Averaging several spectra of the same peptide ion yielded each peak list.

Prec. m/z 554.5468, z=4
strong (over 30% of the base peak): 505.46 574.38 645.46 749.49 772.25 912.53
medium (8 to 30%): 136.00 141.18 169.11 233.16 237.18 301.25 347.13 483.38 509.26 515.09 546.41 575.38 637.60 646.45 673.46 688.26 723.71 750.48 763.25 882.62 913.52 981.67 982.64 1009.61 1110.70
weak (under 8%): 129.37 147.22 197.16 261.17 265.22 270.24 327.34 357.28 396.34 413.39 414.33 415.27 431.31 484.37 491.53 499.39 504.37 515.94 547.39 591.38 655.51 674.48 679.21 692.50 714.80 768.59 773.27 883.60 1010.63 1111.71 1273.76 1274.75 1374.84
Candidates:
  RGISC(cam)VPATYEVNLRPTPGK (confidence 99%)
Modifications: carbamidomethylation on C5 | Elemental formula: C96H159N29O29S | Calculated mass: 2214.1579 Da | Bonds covered: 15 of 19 | From protein: Indole-3-acetaldehyde oxidase (AO1, O23887) | Residues whose order the peaks leave open: R1-I3, P16-T17, P18-G19
Peaks accounted for: y1 (147.22), b2-NH3 (197.16), y3 (301.25), b3 (327.34), b4-H2O (396.34), b4 (414.33), y9 2+ (491.53), y5 (499.39), y14 3+ (515.09), b5 (574.38), b5 isotope (575.38), y11 2+ (637.60), a6 (645.46), y6 (655.51), b6 (673.46), b6 isotope (674.48), y12 2+ (688.26), y13 2+ (723.71), y7 (768.59), y14 2+ (772.25), y8 (882.62), y8 isotope (883.60), y9 (981.67), y9 isotope (982.64), y10 (1110.70), y10 isotope (1111.71), y11 (1273.76), y11 isotope (1274.75), y12 (1374.84)

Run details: The sample is from Zea mays. The technique used to fragment the peptides was HCD. Fragment masses are of low resolution, good to about 0.5 m/z.